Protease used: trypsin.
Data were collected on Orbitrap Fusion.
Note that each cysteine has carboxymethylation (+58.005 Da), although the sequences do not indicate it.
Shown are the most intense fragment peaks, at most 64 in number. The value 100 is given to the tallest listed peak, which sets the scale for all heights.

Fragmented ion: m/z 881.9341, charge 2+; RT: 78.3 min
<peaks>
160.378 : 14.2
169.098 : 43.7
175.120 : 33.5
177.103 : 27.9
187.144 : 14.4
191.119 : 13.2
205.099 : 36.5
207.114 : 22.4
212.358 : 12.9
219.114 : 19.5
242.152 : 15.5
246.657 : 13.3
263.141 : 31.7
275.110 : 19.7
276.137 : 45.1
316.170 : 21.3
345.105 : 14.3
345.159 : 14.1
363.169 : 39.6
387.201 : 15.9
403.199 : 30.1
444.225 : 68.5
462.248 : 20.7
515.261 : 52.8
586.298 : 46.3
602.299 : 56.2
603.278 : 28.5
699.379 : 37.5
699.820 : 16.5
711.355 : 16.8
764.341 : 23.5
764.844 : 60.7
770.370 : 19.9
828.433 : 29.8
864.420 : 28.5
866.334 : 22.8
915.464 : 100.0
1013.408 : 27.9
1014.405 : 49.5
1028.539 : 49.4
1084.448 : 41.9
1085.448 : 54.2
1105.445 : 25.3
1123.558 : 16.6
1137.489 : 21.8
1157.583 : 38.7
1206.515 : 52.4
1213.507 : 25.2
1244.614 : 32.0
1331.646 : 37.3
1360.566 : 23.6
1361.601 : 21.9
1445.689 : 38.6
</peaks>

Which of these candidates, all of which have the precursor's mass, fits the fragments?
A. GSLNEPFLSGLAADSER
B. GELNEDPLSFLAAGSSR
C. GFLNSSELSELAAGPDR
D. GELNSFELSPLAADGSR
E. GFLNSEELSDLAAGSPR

C
Looking at matched b and y ions, we get 1 for A, 1 for B, 14 for C, 1 for D and 5 for E.

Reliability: secure, 99%
Explained peaks: 175.120 -> y1, 177.103 -> a2, 205.099 -> b2, 387.201 -> y3, 444.225 -> y4, 515.261 -> y5, 586.298 -> y6, 699.379 -> y7, 828.433 -> y8, 915.464 -> y9, 1028.539 -> y10, 1157.583 -> y11, 1244.614 -> y12, 1331.646 -> y13, 1445.689 -> y14